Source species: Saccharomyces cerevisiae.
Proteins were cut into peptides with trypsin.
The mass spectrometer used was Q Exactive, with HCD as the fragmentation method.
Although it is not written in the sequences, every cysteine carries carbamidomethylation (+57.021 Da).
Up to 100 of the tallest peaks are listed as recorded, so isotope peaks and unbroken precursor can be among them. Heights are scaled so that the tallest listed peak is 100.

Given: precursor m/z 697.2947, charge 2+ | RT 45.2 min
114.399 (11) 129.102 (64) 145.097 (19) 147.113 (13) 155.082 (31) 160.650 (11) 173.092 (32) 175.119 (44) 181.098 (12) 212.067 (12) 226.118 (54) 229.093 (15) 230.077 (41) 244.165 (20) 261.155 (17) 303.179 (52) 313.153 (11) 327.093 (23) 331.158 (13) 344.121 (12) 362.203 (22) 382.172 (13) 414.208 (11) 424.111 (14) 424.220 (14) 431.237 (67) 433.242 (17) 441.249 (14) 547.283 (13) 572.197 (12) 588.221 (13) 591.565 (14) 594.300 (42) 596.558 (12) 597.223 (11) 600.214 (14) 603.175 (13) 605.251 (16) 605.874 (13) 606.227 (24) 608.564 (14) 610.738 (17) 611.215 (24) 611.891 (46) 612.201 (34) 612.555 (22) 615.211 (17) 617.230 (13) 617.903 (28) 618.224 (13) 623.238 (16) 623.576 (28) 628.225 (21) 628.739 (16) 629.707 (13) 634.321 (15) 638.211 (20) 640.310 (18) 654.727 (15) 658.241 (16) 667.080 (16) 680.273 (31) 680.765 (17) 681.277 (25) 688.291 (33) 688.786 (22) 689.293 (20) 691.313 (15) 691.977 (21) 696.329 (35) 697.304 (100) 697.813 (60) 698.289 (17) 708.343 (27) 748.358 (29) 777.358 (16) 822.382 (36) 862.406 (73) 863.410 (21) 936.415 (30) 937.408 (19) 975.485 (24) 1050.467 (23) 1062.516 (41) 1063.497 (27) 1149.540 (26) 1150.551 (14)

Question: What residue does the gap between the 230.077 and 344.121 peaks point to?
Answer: The gap equals 114.044 and corresponds to asparagine (N), which has a residue mass of 114.043.

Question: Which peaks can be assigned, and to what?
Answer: 175.119 is y1 | 212.067 is b2-H2O | 230.077 is b2 | 303.179 is y2 | 327.093 is b3-NH3 | 344.121 is b3 | 414.208 is y3-NH3 | 431.237 is y3 | 572.197 is b5 | 594.300 is y4 | 688.291 is prec-H2O(2+) | 691.313 is y5-NH3 | 708.343 is y5 | 822.382 is y6 | 936.415 is y7 | 1050.467 is y8

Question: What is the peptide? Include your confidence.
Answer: DNNNNNNYQQR, very high